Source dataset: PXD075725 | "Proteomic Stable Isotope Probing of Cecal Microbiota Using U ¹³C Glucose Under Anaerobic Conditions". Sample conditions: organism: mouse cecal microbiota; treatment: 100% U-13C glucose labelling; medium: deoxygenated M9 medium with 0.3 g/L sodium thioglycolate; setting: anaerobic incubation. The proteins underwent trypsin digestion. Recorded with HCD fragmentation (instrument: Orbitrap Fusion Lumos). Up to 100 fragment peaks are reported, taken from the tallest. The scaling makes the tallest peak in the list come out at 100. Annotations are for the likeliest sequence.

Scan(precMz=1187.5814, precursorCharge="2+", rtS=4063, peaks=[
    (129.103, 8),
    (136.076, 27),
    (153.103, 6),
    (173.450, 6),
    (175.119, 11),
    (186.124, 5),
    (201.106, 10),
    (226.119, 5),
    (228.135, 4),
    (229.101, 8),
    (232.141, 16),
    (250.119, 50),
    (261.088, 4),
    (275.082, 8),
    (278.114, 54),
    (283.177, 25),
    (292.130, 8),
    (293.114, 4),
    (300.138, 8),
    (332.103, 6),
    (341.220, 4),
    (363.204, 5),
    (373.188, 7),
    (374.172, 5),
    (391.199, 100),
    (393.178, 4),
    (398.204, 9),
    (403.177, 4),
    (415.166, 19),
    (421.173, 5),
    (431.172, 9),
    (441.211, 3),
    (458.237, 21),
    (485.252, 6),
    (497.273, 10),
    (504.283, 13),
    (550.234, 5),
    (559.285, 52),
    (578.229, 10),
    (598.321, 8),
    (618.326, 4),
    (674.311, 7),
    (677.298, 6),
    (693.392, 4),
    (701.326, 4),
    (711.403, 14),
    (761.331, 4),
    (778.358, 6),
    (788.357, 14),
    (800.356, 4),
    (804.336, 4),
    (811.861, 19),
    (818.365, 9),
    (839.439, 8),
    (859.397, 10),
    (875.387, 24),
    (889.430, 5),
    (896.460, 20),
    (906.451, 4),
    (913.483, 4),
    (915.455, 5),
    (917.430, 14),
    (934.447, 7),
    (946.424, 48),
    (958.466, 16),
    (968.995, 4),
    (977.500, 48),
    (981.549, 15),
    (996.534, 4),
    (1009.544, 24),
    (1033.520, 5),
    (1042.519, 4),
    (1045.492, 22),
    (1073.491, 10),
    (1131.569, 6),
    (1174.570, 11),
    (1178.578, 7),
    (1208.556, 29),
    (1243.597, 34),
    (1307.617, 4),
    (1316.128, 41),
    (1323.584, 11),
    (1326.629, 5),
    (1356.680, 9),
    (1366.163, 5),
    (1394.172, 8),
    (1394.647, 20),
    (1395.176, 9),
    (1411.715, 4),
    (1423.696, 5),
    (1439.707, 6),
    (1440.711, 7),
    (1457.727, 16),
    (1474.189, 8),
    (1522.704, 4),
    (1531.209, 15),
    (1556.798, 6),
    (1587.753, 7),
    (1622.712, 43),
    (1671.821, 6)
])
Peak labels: immonium Y (136.08), y1 (175.12), internal PGK (283.18), b3 (292.13), a4 (393.18), internal PGKD (398.20), b4 (421.17), y3 (485.25), internal PGKDV (497.27), internal PGKDVT (598.32), y5 (701.33), y6 (788.36), b8-H2O (800.36), b8 (818.37), y7 (859.40), b9 (917.43), y8 (958.47), y18-NH3(2+) (969.00), y18(2+) (977.50), y9 (1073.49), b11 (1131.57), p-H2O(2+) (1178.58), y11 (1243.60), y12 (1356.68), y13-H2O (1439.71), y13-NH3 (1440.71), y13 (1457.73), y14 (1556.80), y15 (1671.82)
Candidates, best first:
1. AGYEPGKDVTIGLDVASSEFYR: confident, 99%
Molecular formula: C106H160N26O36
Precursor error: -0.3 ppm
Explained intensity: 26%
Bonds covered: 14 of 21
Order not fixed by the main ion series: A1-Y3, P5-K7, G12-L13, S18-E19, F20-Y21